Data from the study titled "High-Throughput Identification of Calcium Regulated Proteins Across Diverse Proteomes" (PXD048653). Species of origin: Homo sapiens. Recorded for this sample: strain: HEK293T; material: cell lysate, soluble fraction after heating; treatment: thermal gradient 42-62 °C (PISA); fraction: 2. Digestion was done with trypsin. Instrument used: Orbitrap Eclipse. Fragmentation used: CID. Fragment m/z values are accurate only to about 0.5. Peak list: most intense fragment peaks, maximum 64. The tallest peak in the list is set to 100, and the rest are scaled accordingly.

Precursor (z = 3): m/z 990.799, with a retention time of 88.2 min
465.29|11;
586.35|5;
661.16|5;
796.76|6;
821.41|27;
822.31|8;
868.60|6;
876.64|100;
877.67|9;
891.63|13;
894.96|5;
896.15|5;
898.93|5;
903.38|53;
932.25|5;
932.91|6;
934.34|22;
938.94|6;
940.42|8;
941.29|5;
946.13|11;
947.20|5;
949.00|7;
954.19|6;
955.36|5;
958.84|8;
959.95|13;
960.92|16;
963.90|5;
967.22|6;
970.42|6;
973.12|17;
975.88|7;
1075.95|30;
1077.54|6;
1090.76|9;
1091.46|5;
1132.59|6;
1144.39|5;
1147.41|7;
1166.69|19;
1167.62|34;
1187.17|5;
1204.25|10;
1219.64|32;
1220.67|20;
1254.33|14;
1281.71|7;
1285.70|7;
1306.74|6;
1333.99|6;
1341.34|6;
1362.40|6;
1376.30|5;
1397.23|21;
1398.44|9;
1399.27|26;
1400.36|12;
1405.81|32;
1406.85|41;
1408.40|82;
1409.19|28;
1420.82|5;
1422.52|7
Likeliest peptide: (+304.21)-C(+57.02)VGAELGLDC(+57.02)PGRDYPNIC(+57.02)AGTDR, 0.90
Formula: C116[13C]7H197N35[15N]2O42S3; Monoisotopic mass: 2969.3755 Da; Intensity explained: 36%; Cleavages seen: 6 of 23; Protein's organism: Homo sapiens; Order taken from the database: G3-E5, L6-D9, C10-D14, Y15-T22, D23-R24
Fragment matches: 465.29 (b1), 821.41 (b5), 822.31 (b5+i), 876.64 (y15²⁺), 903.38 (b14²⁺), 934.34 (y16²⁺ or b6), 1075.95 (y19²⁺), 1166.69 (y21-H2O²⁺ or y10), 1204.25 (y22²⁺), 1219.64 (b9), 1220.67 (b9+i), 1341.34 (b22²⁺)